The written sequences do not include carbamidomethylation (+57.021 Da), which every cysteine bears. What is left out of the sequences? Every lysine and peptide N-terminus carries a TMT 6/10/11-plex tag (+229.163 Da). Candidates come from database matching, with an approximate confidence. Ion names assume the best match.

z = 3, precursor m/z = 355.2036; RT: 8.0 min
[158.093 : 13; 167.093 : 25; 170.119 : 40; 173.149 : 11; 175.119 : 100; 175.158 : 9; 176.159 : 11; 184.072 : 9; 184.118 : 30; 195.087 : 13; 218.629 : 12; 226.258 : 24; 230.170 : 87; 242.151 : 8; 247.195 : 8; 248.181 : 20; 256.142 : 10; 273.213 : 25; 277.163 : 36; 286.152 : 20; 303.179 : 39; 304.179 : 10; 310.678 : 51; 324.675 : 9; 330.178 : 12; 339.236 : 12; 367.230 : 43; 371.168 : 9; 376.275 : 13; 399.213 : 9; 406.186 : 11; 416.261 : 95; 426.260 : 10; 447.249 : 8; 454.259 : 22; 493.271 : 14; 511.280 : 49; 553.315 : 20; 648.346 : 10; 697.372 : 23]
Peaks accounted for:
y1	175.119
y2	303.179
y3	416.261
y4	553.315
y4(2+)	277.163
y6	697.372
b1	367.230
b1(2+)	184.118
b2	454.259
b3	511.280
b3(2+)	256.142
b4	648.346
b4(2+)	324.675
y1-NH3	158.093
y2-NH3	286.152
b2-H2O(2+)	218.629
b3-H2O	493.271
a1	339.236
a2	426.260
internal GH-CO	167.093
internal GH	195.087
internal LQ	242.151
tag ion	230.170
ID: HSGHLQR
ID confidence: high, 99%
Also possible: none close
Modified residues: only the fixed ones | Molecular formula: C42[13C]4H75N16[15N]O12 | Mass error: +0.4 ppm | Share of listed intensity explained: 72% | Bond coverage: 6 of 6 | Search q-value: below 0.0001 | Observed mass: 1062.589 Da | Residues whose order the peaks leave open: none

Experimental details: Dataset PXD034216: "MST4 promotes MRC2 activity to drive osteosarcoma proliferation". Species of origin: Homo sapiens. The sample: strain: SaOS-2; material: osteosarcoma cells; tmt mix: MST4 overexpression and empty vector control, three replicates each. enzyme=trypsin. Acquisition: HCD on Orbitrap Fusion.